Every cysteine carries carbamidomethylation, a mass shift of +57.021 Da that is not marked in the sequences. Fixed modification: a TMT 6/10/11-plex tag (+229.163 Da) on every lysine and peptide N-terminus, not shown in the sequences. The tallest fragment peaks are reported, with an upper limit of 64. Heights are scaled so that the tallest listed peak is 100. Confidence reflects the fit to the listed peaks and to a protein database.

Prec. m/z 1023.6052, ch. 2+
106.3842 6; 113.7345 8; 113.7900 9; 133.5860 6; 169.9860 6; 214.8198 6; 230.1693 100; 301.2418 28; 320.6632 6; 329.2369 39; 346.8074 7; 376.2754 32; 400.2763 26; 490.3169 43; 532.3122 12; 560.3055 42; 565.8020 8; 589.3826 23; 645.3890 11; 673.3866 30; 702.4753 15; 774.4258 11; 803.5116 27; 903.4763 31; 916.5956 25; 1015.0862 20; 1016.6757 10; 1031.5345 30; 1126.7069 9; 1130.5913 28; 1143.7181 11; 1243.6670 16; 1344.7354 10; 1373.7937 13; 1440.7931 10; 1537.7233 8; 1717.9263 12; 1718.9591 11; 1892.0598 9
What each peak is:
376.2754 → y1 +K
490.3169 → y2 +N
589.3826 → y3 +V
702.4753 → y4 +L
803.5116 → y5 +T
916.5956 → y6 +L
1143.7181 → y8 +QV
1373.7937 → y10 +TE
329.2369 → b1 +V
400.2763 → b2 +A
560.3055 → b3 +C
673.3866 → b4 +I
774.4258 → b5 +T
903.4763 → b6 +E
1031.5345 → b7 +Q
1130.5913 → b8 +V
1243.6670 → b9 +L
1344.7354 → b10 +T
1126.7069 → y8-NH3
1440.7931 → b11-NH3
301.2418 → a1
532.3122 → a3
645.3890 → a4
1015.0862 → precursor-NH3(2+)
230.1693 → tag ion
Best hit: VACITEQVLTLVNK - confident
PTMs: only the fixed ones | Elemental formula: C85[13C]8H162N20[15N]2O26S | Mass error: -0.1 ppm | Backbone bonds with an ion: 13 of 13 | Residues whose order the peaks leave open: none

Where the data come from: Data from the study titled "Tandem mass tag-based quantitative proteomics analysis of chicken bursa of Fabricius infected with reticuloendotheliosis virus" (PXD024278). The sample material stems from Gallus gallus. Conditions of this sample: strain: specific-pathogen-free chicken; material: bursa of Fabricius; fraction: 5. The proteins underwent trypsin digestion. Instrument: Q Exactive Plus; fragmentation: HCD.